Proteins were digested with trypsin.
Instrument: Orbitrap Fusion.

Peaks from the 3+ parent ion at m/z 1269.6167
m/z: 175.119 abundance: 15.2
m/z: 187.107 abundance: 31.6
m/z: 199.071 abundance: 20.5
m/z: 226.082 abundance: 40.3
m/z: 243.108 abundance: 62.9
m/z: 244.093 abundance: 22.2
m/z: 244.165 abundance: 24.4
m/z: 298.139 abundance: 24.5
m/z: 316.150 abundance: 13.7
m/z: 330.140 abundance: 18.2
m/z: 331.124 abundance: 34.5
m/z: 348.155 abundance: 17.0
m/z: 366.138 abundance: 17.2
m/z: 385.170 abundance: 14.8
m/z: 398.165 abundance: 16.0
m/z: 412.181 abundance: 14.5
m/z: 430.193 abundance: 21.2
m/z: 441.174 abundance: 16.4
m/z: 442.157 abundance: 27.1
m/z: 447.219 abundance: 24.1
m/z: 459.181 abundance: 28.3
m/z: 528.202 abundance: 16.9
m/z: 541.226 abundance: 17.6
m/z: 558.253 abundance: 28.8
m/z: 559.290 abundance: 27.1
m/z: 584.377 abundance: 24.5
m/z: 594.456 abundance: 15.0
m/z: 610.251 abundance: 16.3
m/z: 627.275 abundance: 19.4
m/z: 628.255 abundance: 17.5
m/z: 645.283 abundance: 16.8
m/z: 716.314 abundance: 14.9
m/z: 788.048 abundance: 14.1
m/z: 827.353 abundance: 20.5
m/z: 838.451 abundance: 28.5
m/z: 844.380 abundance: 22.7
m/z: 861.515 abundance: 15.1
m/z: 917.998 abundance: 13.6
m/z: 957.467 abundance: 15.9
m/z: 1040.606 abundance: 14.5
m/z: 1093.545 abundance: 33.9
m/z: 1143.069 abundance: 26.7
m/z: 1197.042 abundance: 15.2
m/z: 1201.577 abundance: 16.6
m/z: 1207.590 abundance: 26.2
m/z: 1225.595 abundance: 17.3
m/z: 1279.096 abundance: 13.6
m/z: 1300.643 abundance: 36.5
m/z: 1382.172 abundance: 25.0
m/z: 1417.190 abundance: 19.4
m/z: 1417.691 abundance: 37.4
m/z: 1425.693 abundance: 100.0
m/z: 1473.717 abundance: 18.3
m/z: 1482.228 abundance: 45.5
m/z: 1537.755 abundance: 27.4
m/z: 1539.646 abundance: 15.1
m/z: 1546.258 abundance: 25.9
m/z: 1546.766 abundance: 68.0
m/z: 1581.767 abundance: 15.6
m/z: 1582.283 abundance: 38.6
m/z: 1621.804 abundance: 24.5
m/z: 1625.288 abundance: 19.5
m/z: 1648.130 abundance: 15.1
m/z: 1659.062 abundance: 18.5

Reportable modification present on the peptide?
Yes, it is modified: carbamidomethylation on C22.

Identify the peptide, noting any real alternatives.
VSENQSAQLSYSVEVSYMEIYC[Carbamidomethyl]ERVRDLLNPK
Reliability: 99%
Other possibilities: none found

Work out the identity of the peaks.
b2 187.107
internal EN-H2O 226.082
internal NQ 243.108
internal EN 244.093
y2 244.165
b3-H2O 298.139
b3 316.150
internal NQS 330.140
internal SEN 331.124
b4-H2O 412.181
b4 430.193
internal SENQ 459.181
b5-NH3 541.226
b5 558.253
y5 584.377
b6-H2O 627.275
b6-NH3 628.255
b6 645.283
b7 716.314
b8-NH3 827.353
y13 2+ 838.451
b8 844.380
b9 957.467
y17 2+ 1093.545
y18 2+ 1143.069
y19 2+ 1207.590
y21 2+ 1300.643
y22 2+ 1382.172
y23-NH3 2+ 1417.190
y23-NH3 2+ isotope 1417.691
y23 2+ 1425.693
y24-NH3 2+ 1473.717
y24 2+ 1482.228
y25-NH3 2+ 1537.755
y25 2+ 1546.258
y25 2+ isotope 1546.766
y26 2+ 1581.767
y27 2+ 1625.288

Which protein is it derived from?
Kinesin-like protein KIF1C (KIF1C, O43896), residues 130 to 161.

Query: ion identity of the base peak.
m/z 1425.693 is labelled y23 2+, which refers to the last 23 residues (SYSVEVSYMEIYCERVRDLLNPK), charge 2+.

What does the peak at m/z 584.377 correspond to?
m/z 584.377, ion y5, the last 5 residues (LLNPK), charge 1+.